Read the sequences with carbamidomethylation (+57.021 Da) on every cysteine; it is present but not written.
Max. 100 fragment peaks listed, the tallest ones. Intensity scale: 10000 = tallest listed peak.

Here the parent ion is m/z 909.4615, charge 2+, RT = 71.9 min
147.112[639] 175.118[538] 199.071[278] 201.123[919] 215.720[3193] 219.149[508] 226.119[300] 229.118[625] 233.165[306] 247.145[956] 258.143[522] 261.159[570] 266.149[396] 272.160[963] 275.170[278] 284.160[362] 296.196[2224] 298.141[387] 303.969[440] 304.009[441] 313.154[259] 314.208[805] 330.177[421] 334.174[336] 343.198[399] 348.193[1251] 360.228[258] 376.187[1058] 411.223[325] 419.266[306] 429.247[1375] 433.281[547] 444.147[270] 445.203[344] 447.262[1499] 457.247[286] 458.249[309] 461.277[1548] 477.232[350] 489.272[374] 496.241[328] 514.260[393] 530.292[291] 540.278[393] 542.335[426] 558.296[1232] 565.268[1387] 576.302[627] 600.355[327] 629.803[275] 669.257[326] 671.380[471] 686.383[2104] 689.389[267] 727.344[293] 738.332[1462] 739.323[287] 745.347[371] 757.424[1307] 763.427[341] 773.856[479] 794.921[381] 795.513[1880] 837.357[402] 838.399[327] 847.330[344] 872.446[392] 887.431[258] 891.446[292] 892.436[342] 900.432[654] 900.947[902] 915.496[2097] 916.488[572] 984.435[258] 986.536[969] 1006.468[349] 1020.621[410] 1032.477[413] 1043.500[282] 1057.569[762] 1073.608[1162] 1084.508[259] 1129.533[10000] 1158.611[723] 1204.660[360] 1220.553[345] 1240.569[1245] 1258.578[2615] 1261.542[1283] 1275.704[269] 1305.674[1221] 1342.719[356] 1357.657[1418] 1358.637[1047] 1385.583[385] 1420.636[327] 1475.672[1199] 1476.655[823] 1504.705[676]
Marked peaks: y1 +K = 147.112 | y2 +Q = 275.170 | y6 = 686.383 | y7 +A = 757.424 | y8 +D = 872.446 | y9 +C = 1032.477 | y10 +P = 1129.533 | y10(2+) = 565.268 | y11 +E = 1258.578 | y13 +FV = 1504.705 | b2 +IS = 201.123 | b3 +I = 314.208 | b4 +F = 461.277 | b6 +VE = 689.389 | b12 = 1357.657 | y2-NH3 = 258.143 | y11-H2O = 1240.569 | b3-H2O = 296.196 | b5-H2O = 542.335 | b6-H2O = 671.380 | b9-H2O = 1043.500 | a4 = 433.281 | prec-NH3(2+) = 900.947 | internal SIF = 348.193 | internal IFV = 360.228 | internal FVE = 376.187 | internal SIFV = 447.262 | internal IFVE = 489.272 | internal PQSVQ = 540.278
Peptide matches:
1. ISIFVEPCDAPQSVQK 0.99
Molecular formula: C80H128N20O26S
Theoretical neutral mass: 1816.9029 Da
Measured neutral mass: 1816.908 Da

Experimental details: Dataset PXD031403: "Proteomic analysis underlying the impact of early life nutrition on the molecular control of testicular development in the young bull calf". Origin (species): Bos taurus. Conditions of this sample: material: testes parenchyma. Proteins were digested with trypsin. Instrument: Q Exactive; fragmentation: HCD.